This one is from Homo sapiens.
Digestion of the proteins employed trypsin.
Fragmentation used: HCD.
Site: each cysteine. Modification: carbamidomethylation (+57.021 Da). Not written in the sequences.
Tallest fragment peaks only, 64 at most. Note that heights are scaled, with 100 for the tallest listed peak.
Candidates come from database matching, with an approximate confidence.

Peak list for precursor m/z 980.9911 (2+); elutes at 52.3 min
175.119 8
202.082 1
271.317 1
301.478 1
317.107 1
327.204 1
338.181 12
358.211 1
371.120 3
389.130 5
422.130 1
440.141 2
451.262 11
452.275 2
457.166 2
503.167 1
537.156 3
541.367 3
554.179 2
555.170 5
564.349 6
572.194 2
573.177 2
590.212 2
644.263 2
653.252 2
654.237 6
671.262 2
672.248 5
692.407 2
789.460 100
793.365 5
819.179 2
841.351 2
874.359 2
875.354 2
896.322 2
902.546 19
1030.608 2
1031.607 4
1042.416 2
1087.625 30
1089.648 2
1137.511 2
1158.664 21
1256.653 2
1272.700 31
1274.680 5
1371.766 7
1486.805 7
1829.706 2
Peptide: SNN(+0.98)GTDVNAGQIPQLLYR, very strong
Mods: deamidation on N3; Monoisotopic mass: 1959.9650 Da; Explained intensity: 82%; Protein: E3 ubiquitin-protein ligase MYCBP2 (MYCBP2, O75592); Stretches of unproven order: S1-N2, G4-T5
Assignments: y1 = 175.12, b2 = 202.08, b3 = 317.11, y2 = 338.18, int(N(+0.98)GTD) = 389.13, y3 = 451.26, b5-H2O = 457.17, y4 = 564.35, b6-H2O = 572.19, b6-NH3 = 573.18, b6 = 590.21, b7-H2O = 671.26, b7-NH3 = 672.25, y5 = 692.41, y6 = 789.46, b9 = 874.36, y7 = 902.55, y8 = 1030.61, b11-NH3 = 1042.42, y9 = 1087.63, y10 = 1158.66, y11 = 1272.70, y12 = 1371.77, y13 = 1486.81